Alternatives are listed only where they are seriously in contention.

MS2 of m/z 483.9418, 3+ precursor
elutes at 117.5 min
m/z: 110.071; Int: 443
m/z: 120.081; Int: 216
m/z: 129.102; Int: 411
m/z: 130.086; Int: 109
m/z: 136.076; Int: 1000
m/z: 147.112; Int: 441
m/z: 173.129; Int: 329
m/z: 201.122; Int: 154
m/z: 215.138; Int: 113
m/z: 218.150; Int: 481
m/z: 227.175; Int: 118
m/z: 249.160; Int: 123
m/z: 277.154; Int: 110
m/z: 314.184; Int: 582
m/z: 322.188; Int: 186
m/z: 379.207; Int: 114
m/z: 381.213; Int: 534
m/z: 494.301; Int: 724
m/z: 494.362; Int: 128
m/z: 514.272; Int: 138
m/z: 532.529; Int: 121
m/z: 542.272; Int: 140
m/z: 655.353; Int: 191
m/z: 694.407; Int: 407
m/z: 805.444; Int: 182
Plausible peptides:
  ALHGYLTSLLYAK [0.99]
Modifications: none | Precursor mass error: +0.6 ppm | Matched intensity: 77% | Cleavages seen: 9 of 12 | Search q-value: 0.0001 | Protein: Proteasome subunit beta (pbs-7, P90868) | Neutral mass: 1448.804 Da
Labelled peaks:
m/z 110.07: imm(H)
m/z 129.10: y1-H2O
m/z 130.09: y1-NH3
m/z 136.08: imm(Y)
m/z 147.11: y1
m/z 201.12: y2-NH3
m/z 215.14: int. LT
m/z 218.15: y2
m/z 227.18: int. LL
m/z 249.16: int. YL-CO
m/z 277.15: int. YL
m/z 322.19: b3
m/z 379.21: b4
m/z 381.21: y3
m/z 494.30: y4
m/z 542.27: b5
m/z 655.35: b6
m/z 694.41: y6

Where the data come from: The sample comes from Caenorhabditis elegans. Sample conditions: material: whole animals, neuronal proteins labelled by TurboID; genotype: pkc-1(nj3) loss of function; pan-neuronal TurboID; time: young adult; extract: streptavidin-enriched proteins, total peptides. Protein digestion was performed with trypsin. Note that the data were acquired on Q Exactive HF with HCD fragmentation.